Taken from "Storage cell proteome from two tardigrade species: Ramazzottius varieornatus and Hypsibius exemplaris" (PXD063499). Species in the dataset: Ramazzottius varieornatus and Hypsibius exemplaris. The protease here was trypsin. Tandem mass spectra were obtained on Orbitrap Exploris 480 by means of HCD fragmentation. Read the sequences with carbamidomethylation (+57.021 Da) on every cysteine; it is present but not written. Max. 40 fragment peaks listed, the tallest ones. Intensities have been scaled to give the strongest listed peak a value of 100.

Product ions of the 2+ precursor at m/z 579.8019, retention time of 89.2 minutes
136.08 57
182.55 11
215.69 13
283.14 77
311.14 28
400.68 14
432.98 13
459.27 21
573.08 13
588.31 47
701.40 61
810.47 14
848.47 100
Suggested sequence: FYFIEVNAR
Confidence: 99%
Also possible: -
Formula: C56H79N13O14; Calculated mass: 1157.5869 Da; Precursor mass error: +2.0 ppm; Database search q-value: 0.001; Species: Hypsibius exemplaris; Observed mass: 1157.589 Da; Residues the ladder does not order: F1-Y2, V6-R9
Ions assigned: 459.27 y4, 588.31 y5, 701.40 y6, 848.47 y7, 311.14 b2, 283.14 a2, 136.08 Y immonium